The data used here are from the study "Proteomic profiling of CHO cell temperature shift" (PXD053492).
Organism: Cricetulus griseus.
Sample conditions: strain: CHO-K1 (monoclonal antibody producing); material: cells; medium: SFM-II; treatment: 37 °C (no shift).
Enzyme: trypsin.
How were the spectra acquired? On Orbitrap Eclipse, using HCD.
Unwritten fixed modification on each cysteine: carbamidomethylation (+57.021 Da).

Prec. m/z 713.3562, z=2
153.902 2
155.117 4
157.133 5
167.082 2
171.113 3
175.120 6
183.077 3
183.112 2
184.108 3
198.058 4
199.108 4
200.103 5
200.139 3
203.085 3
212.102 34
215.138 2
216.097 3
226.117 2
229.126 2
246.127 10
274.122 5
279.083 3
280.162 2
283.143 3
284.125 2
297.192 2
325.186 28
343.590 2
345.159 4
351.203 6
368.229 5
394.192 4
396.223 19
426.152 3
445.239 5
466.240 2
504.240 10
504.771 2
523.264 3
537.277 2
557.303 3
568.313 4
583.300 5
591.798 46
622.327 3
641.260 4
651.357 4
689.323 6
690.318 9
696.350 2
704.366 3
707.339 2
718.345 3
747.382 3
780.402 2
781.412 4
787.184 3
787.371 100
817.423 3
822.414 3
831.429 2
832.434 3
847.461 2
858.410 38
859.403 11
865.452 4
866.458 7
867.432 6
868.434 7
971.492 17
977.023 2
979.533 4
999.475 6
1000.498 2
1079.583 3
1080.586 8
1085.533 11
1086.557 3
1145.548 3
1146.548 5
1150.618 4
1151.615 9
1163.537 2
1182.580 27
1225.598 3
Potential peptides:
* SGVPNLAPWGGGGEK, near certain, 99%
PTMs: none
Calculated mass: 1424.7048 Da
Precursor error: -4.9 ppm
Share of listed intensity explained: 57%
Bonds covered: 7 of 14
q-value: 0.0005
Order not fixed by the main ion series: S1-V3, G10-K15
Peak labels:
mz,ion
184.108,PN-CO internal
212.102,PN internal
226.117,b3-H2O
325.186,PNL internal
394.192,y8^2
396.223,PNLA internal
504.240,y6
568.313,b6
591.798,y12^2
690.318,y7
787.371,y8
858.410,y9
971.492,y10
1085.533,y11
1182.580,y12
Apparently also in the isolation window: CLATLSQIAYQR, charge 2, m/z 712.36; its peaks: y1 175.120, b2 274.122, b3 345.159, y3 466.240, y4 537.277, y7 865.452, y9 1079.583, y10 1150.618